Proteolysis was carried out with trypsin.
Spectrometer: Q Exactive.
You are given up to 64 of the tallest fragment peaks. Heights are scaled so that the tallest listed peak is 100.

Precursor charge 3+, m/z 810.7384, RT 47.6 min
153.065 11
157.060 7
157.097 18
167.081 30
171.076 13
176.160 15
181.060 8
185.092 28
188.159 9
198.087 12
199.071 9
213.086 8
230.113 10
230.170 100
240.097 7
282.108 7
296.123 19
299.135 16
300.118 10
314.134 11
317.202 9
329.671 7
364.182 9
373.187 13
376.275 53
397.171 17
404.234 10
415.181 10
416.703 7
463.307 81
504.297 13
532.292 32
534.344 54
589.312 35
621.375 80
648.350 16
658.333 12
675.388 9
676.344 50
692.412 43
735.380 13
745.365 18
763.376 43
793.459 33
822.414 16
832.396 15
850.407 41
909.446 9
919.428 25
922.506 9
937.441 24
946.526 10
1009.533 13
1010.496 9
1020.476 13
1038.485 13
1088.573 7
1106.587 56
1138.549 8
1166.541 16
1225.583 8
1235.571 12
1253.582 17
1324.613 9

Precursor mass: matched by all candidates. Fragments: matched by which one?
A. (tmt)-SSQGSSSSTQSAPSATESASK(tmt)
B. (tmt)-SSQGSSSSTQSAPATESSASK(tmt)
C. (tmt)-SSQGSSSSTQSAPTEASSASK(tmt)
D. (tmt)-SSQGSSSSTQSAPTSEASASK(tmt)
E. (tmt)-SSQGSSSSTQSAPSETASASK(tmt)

(tmt)-SSQGSSSSTQSAPSETASASK(tmt), labeled E. b and y ions matched in the spectrum: 19 for A, 18 for B, 18 for C, 19 for D and 21 for E.

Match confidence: very high, 99%
Fragment assignments: 376.275: y1, 463.307: y2, 534.344: y3, 621.375: y4, 692.412: y5, 793.459: y6, 922.506: y7, 1009.533: y8, 1106.587: y9, 317.202: b1, 404.234: b2, 532.292: b3, 589.312: b4, 676.344: b5, 763.376: b6, 850.407: b7, 937.441: b8, 1038.485: b9, 1166.541: b10, 1253.582: b11, 1324.613: b12, 675.388: y5-NH3, 1088.573: y9-H2O, 658.333: b5-H2O, 745.365: b6-H2O, 832.396: b7-H2O, 919.428: b8-H2O, 1020.476: b9-H2O, 1235.571: b11-H2O, 504.297: a3, 648.350: a5, 735.380: a6, 822.414: a7, 909.446: a8, 1010.496: a9, 1138.549: a10, 1225.583: a11, 157.097: int PS-CO, 167.081: int PS-H2O, 185.092: int PS, 230.113: int TQ, 296.123: int PSE-H2O, 314.134: int PSE, 415.181: int PSET, 230.170: tag ion